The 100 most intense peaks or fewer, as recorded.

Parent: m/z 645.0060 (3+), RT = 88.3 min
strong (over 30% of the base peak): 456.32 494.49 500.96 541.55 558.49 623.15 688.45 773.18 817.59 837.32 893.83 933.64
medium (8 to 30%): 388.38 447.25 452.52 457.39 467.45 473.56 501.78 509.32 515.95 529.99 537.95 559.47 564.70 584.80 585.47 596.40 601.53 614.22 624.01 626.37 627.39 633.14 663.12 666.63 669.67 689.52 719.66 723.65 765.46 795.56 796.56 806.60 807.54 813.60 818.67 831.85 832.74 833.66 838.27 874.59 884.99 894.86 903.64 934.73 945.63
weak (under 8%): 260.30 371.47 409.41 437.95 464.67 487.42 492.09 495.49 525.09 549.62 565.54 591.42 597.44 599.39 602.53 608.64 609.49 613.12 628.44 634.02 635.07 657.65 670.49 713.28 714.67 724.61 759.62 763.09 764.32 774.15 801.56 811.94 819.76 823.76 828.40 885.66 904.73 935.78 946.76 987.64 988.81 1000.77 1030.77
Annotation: [(260.30, "y2+"), (388.38, "y3+"), (487.42, "y4+"), (601.53, "y5+"), (688.45, "y6+"), (817.59, "y7+"), (669.67, "y11++"), (832.74, "y14++"), (596.40, "b5+"), (759.62, "b6+"), (874.59, "b7+"), (987.64, "b8+"), (494.49, "b8++"), (623.15, "b10++"), (773.18, "b13++"), (837.32, "b14++"), (893.83, "b15++"), (597.44, "b5+ M+1"), (602.53, "y5+ M+1"), (689.52, "y6+ M+1"), (818.67, "y7+ M+1")]
Rank 1: LRPQTYDLQ[Deamidated]ESNVQLK (confidence 0.70) / LRPQTYDLQESN[Deamidated]VQLK (confidence 0.20)
Source protein: Septin-8 (SEPTIN8, Q92599); Position in protein: 83-98; Organism: Homo sapiens; Observed mass: 1931.996 Da

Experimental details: The sample is from Homo sapiens. Experimental condition: material: carotid atherosclerotic plaque tissue; clinical group: carotid atherosclerosis; method: SDS-PAGE in-gel tryptic digest, label-free LC-MS/MS; fraction: gel band 10. Proteins were digested with trypsin. These are CID spectra. The fragment scans are low resolution (about ±0.5 m/z).